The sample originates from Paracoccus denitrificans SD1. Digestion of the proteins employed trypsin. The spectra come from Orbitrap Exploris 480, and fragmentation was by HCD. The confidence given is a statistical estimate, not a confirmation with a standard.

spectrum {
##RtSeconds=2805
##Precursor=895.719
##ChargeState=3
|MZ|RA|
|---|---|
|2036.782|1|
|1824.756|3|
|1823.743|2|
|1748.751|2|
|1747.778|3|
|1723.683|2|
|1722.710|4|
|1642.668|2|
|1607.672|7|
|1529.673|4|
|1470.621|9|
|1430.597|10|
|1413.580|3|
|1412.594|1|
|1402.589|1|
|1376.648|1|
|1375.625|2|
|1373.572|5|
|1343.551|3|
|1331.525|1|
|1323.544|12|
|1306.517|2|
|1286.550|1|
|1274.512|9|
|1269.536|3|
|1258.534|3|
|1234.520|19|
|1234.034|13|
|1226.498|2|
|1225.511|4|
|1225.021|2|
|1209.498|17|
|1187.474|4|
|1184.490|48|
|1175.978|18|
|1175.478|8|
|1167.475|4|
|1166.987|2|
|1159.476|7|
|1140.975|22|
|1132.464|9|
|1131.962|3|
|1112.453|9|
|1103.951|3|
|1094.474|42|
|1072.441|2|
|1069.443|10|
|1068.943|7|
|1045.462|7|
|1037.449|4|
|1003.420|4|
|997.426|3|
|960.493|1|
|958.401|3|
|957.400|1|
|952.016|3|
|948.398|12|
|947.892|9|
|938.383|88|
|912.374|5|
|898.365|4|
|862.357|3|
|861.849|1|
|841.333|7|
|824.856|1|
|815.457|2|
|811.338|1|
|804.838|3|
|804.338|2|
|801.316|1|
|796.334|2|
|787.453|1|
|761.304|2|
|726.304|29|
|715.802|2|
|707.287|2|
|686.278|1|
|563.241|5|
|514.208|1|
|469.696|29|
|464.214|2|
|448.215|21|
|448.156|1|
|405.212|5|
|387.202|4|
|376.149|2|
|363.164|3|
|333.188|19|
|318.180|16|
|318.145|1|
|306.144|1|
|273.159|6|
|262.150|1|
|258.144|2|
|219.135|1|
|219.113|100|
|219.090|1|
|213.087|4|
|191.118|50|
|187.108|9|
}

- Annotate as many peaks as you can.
  187.11 int. VS | 191.12 a2 | 213.09 int. PD | 219.11 b2 | 258.14 int. AVS | 262.15 y2 | 318.18 b3 | 333.19 y3 | 376.15 int. PDY | 387.20 b4-18 | 405.21 b4 | 448.22 y4 | 469.70 y8^2 | 514.21 int. DHFN | 563.24 y5 | 726.30 y6 | 796.33 b15^2 | 804.34 y14^2 | 824.86 b16^2 | 841.33 y7 | 861.85 y15^2 | 912.37 y16^2 | 938.38 y8 | 947.89 y17^2 | 948.40 y17^2 iso1 | 1003.42 y18-17^2 | 1037.45 y9 | 1068.94 y19^2 | 1069.44 y19^2 iso1 | 1094.47 y10 | 1103.95 y20-17^2 | 1112.45 y20^2 | 1131.96 y21-18^2 | 1132.46 y21-17^2 | 1140.98 y21^2 | 1175.48 y22-18^2 | 1175.98 y22-17^2 | 1184.49 y22^2 | 1209.50 y11 | 1225.02 y23-18^2 | 1225.51 y23-17^2 | 1234.03 y23^2 | 1269.54 y24^2 | 1306.52 y12-17 | 1323.54 y12 | 1470.62 y13 | 1607.67 y14 | 1722.71 y15 | 1747.78 b17 | 1823.74 y16 | 1824.76 y16 iso1

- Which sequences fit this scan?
  FAVSGSNQATDHFNDGVPDYDDASR
How sure: 0.99

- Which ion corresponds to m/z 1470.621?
  The signal at m/z 1470.621 is annotated y13: the last 13 residues (FNDGVPDYDDASR), charge 1+.

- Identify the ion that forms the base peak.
  The ion at m/z 219.113 is b2, corresponding to the first 2 residues (FA), charge 1+.